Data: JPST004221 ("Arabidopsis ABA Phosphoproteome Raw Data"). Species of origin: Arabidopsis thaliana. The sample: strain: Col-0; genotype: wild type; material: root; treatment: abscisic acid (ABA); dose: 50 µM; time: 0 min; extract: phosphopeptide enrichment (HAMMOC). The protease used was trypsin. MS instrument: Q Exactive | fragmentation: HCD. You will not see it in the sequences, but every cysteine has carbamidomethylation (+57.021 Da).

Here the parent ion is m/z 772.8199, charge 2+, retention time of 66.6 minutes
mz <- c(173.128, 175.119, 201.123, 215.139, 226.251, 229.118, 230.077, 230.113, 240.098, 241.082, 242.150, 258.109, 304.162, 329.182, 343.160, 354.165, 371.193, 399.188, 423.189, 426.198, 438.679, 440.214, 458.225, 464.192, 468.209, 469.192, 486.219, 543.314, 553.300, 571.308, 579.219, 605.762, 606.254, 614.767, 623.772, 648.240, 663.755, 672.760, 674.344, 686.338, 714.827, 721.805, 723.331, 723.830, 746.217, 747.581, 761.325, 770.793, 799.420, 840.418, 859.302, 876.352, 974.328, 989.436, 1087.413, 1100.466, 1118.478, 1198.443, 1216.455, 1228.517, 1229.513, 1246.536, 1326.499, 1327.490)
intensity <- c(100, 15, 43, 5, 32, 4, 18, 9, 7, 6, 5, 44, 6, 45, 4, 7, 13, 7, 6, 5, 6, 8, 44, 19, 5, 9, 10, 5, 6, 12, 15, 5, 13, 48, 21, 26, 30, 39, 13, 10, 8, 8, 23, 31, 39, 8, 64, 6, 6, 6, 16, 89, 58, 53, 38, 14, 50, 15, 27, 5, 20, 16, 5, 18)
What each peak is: 173.128 a2 | 175.119 y1 | 201.123 b2 | 229.118 internal-LD | 230.113 internal-QE-CO | 240.098 internal-QE-H2O | 242.150 internal-IQ | 258.109 internal-QE | 304.162 y2 | 329.182 b3 | 371.193 internal-IQE | 438.679 y7-H3PO4(2+) | 440.214 b4-H2O | 458.225 b4 | 464.192 y3 | 486.219 internal-QELD | 543.314 a5 | 553.300 b5-H2O | 571.308 b5 | 579.219 y4 | 623.772 y10-H3PO4(2+) | 648.240 y5-H3PO4 | 663.755 y10-H2O(2+) | 672.760 y10(2+) | 686.338 b6 | 723.830 precursor-H3PO4(2+) | 746.217 y5 | 761.325 y6-H3PO4 | 799.420 b7 | 859.302 y6 | 876.352 y7-H3PO4 | 974.328 y7 | 989.436 y8-H3PO4 | 1087.413 y8 | 1118.478 y9-H3PO4 | 1198.443 y9-H2O | 1216.455 y9 | 1246.536 y10-H3PO4 | 1326.499 y10-H2O | 1327.490 y10-NH3
Peptide call: SIQELDLS(ph)DCER
How sure: secure
Chemical formula: C58H98N17O28PS; Calculated mass: 1543.6226 Da; Mass error: +1.7 ppm; Matched intensity: 79%; Backbone bonds with an ion: 10 of 11; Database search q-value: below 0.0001; Measured neutral mass: 1543.625 Da; Stretches of unproven order: S1-I2